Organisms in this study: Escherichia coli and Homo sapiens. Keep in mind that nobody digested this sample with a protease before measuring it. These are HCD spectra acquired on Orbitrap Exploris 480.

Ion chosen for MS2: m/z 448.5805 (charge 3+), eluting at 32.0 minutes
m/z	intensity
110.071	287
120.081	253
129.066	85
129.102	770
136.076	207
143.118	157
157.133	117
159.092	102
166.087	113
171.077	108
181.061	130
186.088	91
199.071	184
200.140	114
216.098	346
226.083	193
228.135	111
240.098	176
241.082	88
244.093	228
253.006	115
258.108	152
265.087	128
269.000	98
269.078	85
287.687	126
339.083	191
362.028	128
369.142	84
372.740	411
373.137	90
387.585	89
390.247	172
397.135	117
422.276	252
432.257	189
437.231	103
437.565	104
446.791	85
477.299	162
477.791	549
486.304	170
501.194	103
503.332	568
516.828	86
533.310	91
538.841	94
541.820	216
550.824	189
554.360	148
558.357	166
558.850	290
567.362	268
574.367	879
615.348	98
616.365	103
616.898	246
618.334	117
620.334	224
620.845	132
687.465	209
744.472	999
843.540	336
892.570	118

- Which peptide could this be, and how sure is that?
  NEEQVGLAIRSK - 99%

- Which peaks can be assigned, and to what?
  y7 at 744.472 | y5 at 574.367 | y1-H2O at 129.102 | y4 at 503.332 | y9-NH3 2+ at 477.791 | y7 2+ at 372.740 | a2 at 216.098 | y8 at 843.540 | y8 2+ at 422.276 | b2 at 244.093 | y10-H2O 2+ at 541.820 | b2-H2O at 226.083 | y10 2+ at 550.824 | int. EQ-H2O at 240.098 | y3 at 390.247 | y9 2+ at 486.304 | y9-H2O 2+ at 477.299 | int. EQ at 258.108 | y5 2+ at 287.687 | int. QV-CO at 200.140 | int. QV at 228.135 | b4 at 501.194 | y11 2+ at 615.348 | b3 at 373.137

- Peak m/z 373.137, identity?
  m/z 373.137 is identified as b3, representing the first 3 residues (NEE), charge 1+.

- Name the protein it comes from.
  Aldo-keto reductase family 1 member C1 (AKR1C1, Q04828, Homo sapiens), residues 57 to 68 (other genes whose proteins hold it: 3).